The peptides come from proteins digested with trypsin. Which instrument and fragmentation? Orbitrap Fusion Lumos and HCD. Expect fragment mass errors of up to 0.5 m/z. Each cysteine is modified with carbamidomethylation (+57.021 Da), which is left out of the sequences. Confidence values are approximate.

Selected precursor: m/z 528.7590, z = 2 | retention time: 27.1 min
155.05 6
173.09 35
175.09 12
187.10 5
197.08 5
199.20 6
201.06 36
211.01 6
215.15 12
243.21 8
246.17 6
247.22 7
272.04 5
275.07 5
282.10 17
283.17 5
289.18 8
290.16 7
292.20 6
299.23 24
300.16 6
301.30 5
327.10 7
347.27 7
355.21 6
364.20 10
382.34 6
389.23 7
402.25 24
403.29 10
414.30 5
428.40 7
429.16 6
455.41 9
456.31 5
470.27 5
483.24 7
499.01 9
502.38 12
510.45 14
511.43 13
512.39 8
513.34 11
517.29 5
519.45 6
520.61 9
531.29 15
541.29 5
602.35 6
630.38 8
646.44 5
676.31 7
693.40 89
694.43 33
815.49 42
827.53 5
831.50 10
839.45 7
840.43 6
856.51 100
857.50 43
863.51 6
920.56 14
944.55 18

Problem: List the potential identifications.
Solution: AEYYQINR (confidence 95%)

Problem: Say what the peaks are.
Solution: 173.09 is a2; 175.09 is y1; 201.06 is b2; 289.18 is y2; 364.20 is b3; 402.25 is y3; 513.34 is y4-NH3; 676.31 is y5-NH3; 693.40 is y5; 694.43 is y5 13C; 839.45 is y6-NH3; 856.51 is y6; 857.50 is y6 13C